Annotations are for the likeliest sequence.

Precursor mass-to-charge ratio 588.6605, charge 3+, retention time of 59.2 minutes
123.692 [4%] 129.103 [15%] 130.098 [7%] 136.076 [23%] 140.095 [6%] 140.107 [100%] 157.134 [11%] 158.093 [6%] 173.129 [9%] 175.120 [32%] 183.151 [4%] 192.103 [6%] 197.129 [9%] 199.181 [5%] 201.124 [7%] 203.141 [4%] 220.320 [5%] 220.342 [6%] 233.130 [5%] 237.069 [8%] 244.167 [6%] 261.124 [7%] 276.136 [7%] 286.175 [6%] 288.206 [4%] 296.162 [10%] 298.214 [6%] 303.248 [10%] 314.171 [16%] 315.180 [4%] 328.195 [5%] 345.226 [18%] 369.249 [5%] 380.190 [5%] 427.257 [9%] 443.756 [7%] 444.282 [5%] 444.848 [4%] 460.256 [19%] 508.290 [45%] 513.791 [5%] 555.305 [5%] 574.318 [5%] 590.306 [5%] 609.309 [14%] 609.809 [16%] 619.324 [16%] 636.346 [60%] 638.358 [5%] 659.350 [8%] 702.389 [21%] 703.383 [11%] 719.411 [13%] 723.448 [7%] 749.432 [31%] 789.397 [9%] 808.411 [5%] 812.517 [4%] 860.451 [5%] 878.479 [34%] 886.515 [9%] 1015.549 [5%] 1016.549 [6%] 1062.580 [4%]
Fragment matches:
mz,ion
636.35,y5
508.29,y4
878.48,y7
175.12,y1
749.43,y6
136.08,Y immonium
702.39,b5
460.26,b3
345.23,y3
619.32,y5-17
314.17,internal K[Propionyl]E
296.16,internal K[Propionyl]E-18
427.26,internal K[Propionyl]EL
886.52,b6
443.76,b6(2+)
276.14,b2
158.09,y1-17
286.18,internal K[Propionyl]E-28
298.21,internal LK[Propionyl]
1016.55,b7 isotope
1015.55,b7
328.20,y3-17
288.21,y2
Candidate peptides:
1) FQK[Propionyl]ELK[Propionyl]EIQYGIR: highly likely, 90%
Cleavages seen: 10 of 12
Protein: Branched-chain-amino-acid aminotransferase, mitochondrial (BCAT2, O15382)
Species: Homo sapiens
Residues the ladder does not order: F1-Q2, E4-L5

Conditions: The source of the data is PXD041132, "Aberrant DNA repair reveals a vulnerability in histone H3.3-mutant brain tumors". Origin (species): Homo sapiens. Experimental condition: strain: U2OS; material: cells (histone gel bands from total extract). Digest: trypsin. Instrument = Q Exactive HF; fragmentation = HCD.